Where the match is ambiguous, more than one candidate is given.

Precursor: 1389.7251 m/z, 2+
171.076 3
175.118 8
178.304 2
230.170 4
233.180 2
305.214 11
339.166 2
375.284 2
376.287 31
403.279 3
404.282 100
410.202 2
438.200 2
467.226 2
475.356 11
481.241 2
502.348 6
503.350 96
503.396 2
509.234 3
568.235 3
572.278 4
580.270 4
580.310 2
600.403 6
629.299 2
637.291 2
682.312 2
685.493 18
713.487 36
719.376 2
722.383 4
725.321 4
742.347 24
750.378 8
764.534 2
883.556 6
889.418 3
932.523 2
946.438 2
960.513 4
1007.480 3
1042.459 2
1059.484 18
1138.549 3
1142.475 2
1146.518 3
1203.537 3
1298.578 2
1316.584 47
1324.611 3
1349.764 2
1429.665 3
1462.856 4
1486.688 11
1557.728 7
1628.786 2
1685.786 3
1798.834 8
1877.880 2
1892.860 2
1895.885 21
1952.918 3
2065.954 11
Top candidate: (+304.21)-VVPLP(+15.99)GPP(+15.99)GAAGLP(+15.99)GSP(+15.99)GFP(+15.99)GPQGDR - 90%
Modifications: a TMTpro tag on the N-terminus, oxidation on P5, oxidation on P8, oxidation on P14, oxidation on P17 and oxidation on P20
Chemical formula: C117[13C]7H193N31[15N]2O39
Precursor error: +1.7 ppm
Source protein: Collagen alpha-1(IV) chain (Col4a1, P02463)
Residues: 641-666
Species: Mus musculus
Order taken from the database: G9-A10, P22-D25
Annotated peaks:
mz,ion
404.282,b1
503.350,b2
1316.584,y13
713.487,b4
376.287,a1
742.347,y7
1895.885,y20
1059.484,y10
685.493,a4
305.214,tag ion
475.356,a2
2065.954,y22
1486.688,y15
1798.834,y19
175.118,y1
1557.728,y16
600.403,b3
883.556,b6
1462.856,b13
572.278,y5
725.321,y7-NH3
1146.518,y11
568.235,int. P(+15.99)GPQGD
1685.786,y18
1429.665,y14
171.076,int. P(+15.99)G
1952.918,y21
509.234,int. P(+15.99)GPP(+15.99)GA
1138.549,y24(2+)
1203.537,y12
889.418,y8
946.438,y9
339.166,int. PP(+15.99)GA
438.200,int. P(+15.99)GPP(+15.99)G
1042.459,y10-NH3
1877.880,y20-H2O
1349.764,b12
1298.578,y13-H2O
629.299,y6
410.202,int. PP(+15.99)GAA
467.226,int. PP(+15.99)GAAG

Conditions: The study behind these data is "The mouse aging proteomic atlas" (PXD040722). Origin (species): Mus musculus. Protease for the digest: trypsin. Instrument of acquisition: Orbitrap Fusion Lumos.